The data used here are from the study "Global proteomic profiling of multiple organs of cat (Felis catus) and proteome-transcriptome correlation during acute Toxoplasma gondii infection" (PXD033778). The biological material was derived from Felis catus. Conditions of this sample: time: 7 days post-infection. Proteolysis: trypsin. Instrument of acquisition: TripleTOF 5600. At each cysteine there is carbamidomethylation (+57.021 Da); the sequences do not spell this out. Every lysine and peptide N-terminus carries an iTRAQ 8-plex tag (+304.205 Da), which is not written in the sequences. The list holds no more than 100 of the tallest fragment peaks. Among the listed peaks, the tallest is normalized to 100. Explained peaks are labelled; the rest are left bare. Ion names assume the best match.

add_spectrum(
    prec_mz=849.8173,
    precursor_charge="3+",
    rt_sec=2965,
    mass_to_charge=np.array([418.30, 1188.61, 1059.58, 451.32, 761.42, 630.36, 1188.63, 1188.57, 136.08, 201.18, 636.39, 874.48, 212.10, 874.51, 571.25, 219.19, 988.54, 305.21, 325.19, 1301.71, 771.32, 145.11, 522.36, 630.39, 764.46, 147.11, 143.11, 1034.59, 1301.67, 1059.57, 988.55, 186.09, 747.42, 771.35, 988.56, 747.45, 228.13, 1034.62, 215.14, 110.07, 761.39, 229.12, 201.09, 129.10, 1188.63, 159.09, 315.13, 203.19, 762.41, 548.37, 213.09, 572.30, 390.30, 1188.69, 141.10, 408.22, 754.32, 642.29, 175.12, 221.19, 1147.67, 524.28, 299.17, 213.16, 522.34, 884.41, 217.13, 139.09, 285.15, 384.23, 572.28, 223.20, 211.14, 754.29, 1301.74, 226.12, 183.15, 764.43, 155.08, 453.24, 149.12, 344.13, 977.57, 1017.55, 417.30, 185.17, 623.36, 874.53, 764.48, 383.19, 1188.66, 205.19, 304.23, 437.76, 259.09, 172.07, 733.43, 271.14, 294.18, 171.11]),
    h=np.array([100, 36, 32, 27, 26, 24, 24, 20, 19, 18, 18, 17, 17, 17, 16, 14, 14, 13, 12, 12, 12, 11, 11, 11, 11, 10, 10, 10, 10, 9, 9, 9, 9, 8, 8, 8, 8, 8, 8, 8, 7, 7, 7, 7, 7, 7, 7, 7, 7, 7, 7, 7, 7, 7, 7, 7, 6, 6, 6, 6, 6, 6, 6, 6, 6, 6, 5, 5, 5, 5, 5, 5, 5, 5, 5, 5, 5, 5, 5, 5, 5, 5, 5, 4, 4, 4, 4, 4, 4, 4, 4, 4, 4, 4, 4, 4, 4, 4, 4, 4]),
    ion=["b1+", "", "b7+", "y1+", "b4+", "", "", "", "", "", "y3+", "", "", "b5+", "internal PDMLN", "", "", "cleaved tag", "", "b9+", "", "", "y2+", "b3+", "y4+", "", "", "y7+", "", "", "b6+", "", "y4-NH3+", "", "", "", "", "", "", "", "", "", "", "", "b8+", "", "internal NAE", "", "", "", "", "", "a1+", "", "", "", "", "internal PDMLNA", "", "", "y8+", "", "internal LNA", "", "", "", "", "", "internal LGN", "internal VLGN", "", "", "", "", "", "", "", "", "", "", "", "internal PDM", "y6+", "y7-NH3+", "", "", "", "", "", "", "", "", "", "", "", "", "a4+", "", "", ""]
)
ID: LPDMLNAEIVLGNVQNAK [0.99]
Chemical formula: C98[13C]14H191N29[15N]2O33S
Calculated mass: 2546.4352 Da
Error: -2.0 ppm
Bond coverage: 15 of 17
Species: Felis catus
Observed mass: 2546.430 Da
Stretches of unproven order: P2-D3, N13-V14